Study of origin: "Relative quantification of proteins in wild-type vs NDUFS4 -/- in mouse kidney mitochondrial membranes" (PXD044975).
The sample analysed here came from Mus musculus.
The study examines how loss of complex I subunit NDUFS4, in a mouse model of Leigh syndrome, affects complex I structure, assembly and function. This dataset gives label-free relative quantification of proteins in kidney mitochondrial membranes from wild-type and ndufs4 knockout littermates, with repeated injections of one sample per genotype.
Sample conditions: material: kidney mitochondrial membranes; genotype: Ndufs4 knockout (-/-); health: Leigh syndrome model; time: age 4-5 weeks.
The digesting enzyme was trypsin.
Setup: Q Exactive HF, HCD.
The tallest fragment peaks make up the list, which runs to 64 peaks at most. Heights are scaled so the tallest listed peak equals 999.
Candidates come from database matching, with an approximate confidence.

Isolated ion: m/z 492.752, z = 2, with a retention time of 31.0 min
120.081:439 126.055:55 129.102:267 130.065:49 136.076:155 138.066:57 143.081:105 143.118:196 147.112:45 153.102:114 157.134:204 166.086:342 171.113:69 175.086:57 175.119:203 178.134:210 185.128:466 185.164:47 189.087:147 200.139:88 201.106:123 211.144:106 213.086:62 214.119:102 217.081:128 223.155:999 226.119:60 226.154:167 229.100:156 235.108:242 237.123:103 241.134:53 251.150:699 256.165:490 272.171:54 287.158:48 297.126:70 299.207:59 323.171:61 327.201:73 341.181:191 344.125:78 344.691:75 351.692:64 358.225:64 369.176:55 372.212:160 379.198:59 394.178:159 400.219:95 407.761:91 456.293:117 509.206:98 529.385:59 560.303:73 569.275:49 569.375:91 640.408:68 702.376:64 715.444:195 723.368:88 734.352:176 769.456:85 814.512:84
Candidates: {"HLPKDPMF": "high"}
PTMs: none
Chemical formula: C46H69N11O11S
Calculated mass: 983.4899 Da
Explained intensity: 36%
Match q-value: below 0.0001
Observed mass: 983.489 Da
Fragment ions:
120.081 439 imm(F)
126.055 55 unassigned
129.102 267 unassigned
130.065 49 unassigned
136.076 155 unassigned
138.066 57 unassigned
143.081 105 unassigned
143.118 196 unassigned
147.112 45 unassigned
153.102 114 unassigned
157.134 204 unassigned
166.086 342 y(1)
171.113 69 unassigned
175.086 57 unassigned
175.119 203 unassigned
178.134 210 unassigned
185.128 466 unassigned
185.164 47 unassigned
189.087 147 unassigned
200.139 88 unassigned
201.106 123 unassigned
211.144 106 unassigned
213.086 62 unassigned
214.119 102 unassigned
217.081 128 unassigned
223.155 999 a(2)
226.119 60 unassigned
226.154 167 unassigned
229.100 156 unassigned
235.108 242 unassigned
237.123 103 unassigned
241.134 53 unassigned
251.150 699 b(2)
256.165 490 unassigned
272.171 54 unassigned
287.158 48 b(5)-H2O(2+)
297.126 70 y(2)
299.207 59 unassigned
323.171 61 unassigned
327.201 73 unassigned
341.181 191 internal PKD
344.125 78 internal DPM
344.691 75 b(6)(2+)
351.692 64 unassigned
358.225 64 unassigned
369.176 55 unassigned
372.212 160 unassigned
379.198 59 unassigned
394.178 159 y(3)
400.219 95 unassigned
407.761 91 unassigned
456.293 117 unassigned
509.206 98 y(4)
529.385 59 unassigned
560.303 73 unassigned
569.275 49 internal PKDPM
569.375 91 unassigned
640.408 68 unassigned
702.376 64 unassigned
715.444 195 unassigned
723.368 88 unassigned
734.352 176 y(6)
769.456 85 unassigned
814.512 84 unassigned